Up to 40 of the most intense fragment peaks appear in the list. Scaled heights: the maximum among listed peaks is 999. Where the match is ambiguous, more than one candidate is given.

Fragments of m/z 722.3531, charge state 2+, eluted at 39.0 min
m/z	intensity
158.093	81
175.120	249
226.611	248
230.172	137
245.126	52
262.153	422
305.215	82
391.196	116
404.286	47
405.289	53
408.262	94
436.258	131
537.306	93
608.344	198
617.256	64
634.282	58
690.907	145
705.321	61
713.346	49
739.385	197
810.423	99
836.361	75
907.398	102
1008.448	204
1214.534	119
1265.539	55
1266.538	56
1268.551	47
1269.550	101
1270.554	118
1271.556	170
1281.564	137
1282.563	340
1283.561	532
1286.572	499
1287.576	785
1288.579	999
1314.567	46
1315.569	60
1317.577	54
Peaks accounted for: y1 +R = 175.120, y2 +S = 262.153, y3 +E = 391.196, y5 +NE = 634.282, y6 +A = 705.321, y7 +M = 836.361, y8 +A = 907.398, y9 +T = 1008.448, b1 +[+304.2071]-M = 436.258, b2 +T = 537.306, b3 +A = 608.344, b4 +M = 739.385, b5 +A = 810.423, y1-NH3 = 158.093, y2-NH3 = 245.126, y5-NH3 = 617.256, a1 = 408.262, precursor-H2O++ = 713.346, whole tag = 305.215
Proposed sequence: [+304.2071]-MTAMANEESR (high, 99%)
Modifications: a TMTpro tag on the N-terminus; Chemical formula: C51[13C]7H99N15[15N]2O21S2; Monoisotopic mass: 1442.6818 Da; Precursor mass error: +6.8 ppm; Cleavages seen: 8 of 9; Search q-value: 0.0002; Observed mass: 1442.692 Da; Order not fixed by the main ion series: N6-E7

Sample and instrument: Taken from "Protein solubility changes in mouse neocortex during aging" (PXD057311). Taxon: Mus musculus. The sample: run type: fraction series; material: neocortex; fraction: basic pH fraction 54. Cleaved with trypsin. Instrument: Orbitrap Exploris 480 (fragmentation by HCD).